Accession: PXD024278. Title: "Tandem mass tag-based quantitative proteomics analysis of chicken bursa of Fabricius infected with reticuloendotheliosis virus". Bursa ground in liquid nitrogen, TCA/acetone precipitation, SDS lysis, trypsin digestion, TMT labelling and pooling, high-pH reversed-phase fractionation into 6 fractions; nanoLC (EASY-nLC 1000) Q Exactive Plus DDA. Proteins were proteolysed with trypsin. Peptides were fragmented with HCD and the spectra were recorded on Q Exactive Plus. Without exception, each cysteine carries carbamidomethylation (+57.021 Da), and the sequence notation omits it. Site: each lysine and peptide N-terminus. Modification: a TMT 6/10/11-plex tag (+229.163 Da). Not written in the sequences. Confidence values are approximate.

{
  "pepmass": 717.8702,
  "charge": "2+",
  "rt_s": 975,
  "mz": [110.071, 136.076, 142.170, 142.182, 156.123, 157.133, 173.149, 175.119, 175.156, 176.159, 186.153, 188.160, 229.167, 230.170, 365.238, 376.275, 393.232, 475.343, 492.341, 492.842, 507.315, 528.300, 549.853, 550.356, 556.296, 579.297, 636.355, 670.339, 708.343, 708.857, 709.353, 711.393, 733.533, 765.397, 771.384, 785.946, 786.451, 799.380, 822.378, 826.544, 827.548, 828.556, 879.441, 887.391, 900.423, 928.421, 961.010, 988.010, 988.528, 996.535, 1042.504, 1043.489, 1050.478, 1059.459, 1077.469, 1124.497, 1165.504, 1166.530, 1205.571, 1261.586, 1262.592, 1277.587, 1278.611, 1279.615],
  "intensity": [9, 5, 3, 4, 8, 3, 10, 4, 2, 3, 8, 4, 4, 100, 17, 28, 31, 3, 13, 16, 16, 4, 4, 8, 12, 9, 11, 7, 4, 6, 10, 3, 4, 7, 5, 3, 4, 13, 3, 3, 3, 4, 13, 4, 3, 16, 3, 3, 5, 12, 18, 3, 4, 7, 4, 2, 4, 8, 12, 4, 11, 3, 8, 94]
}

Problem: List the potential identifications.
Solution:
1. YYNEEMK, probability 99%

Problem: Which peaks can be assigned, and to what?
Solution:
- 230.17: cleaved tag
- 393.23: b1
- 376.28: y1
- 1042.50: y6
- 365.24: a1
- 507.32: y2
- 928.42: b5
- 879.44: y5
- 799.38: b4
- 556.30: b2
- 636.36: y3
- 709.35: p-NH3²⁺
- 670.34: b3
- 1059.46: b6
- 765.40: y4
- 708.86: p-H2O²⁺
- 136.08: immonium Y
- 771.38: a4
- 528.30: a2
- 900.42: a5

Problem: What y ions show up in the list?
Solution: y1, y2, y3, y4, y5 and y6.